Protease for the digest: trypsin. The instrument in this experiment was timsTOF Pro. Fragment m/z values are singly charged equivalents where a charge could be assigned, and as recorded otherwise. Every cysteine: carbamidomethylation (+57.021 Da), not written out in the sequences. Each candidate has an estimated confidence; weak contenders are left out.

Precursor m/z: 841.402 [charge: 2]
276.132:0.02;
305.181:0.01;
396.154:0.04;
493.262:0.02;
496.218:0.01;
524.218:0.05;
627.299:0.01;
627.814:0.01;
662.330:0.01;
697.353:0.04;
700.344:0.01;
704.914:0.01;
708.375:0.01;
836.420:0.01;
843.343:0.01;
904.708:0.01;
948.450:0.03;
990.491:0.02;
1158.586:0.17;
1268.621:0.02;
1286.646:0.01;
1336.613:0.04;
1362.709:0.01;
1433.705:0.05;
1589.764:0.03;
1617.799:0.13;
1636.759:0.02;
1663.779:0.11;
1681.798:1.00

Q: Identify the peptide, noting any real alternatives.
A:
- M(ox)TFQPLNHGFSTSAK (very strong)

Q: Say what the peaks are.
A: y3 305.181 | b3 396.154 | y5 493.262 | a4 496.218 | b4 524.218 | y7 697.353 | y9 948.450 | y11 1158.586 | y12-18 1268.621 | y12 1286.646 | y13 1433.705 | precursor 1681.798

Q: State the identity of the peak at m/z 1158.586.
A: m/z 1158.586 represents y11, namely the last 11 residues (PLNHGFSTSAK), charge 1+.

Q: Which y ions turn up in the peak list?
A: y3, y5, y7, y9, y11, y12 and y13.

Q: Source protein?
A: Protein CIP2A (Cip2a, Q8BWY9), residues 569 to 583.